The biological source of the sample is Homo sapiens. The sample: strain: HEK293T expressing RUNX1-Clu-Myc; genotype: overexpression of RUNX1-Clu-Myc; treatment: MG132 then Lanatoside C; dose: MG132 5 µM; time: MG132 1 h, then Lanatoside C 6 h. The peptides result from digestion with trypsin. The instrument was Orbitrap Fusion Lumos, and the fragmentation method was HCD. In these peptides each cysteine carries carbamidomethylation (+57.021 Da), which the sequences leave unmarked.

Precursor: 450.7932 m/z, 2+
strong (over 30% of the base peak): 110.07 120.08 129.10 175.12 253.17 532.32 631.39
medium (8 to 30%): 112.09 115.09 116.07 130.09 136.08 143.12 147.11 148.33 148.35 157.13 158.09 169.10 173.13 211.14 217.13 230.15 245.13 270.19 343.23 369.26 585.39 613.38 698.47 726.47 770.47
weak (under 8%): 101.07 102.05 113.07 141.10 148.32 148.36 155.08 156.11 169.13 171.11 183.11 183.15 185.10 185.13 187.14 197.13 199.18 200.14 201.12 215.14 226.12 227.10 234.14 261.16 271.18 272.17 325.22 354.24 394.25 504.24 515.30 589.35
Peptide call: IRVPFLR
Assignment confidence: 0.50
Close rivals: LRVPFIR (0.50)
Fragment ions (best match):
112.09,imm R-NH3
120.08,imm F
158.09,y1-NH3
169.13,VP-CO internal
175.12,y1
197.13,VP internal
217.13,PF-CO internal
245.13,PF internal
253.17,b2-NH3
270.19,b2
271.18,y2-NH3
369.26,b3
394.25,y6++
515.30,y4-NH3
532.32,y4
585.39,a5
613.38,b5
631.39,y5
698.47,a6
726.47,b6
770.47,y6-NH3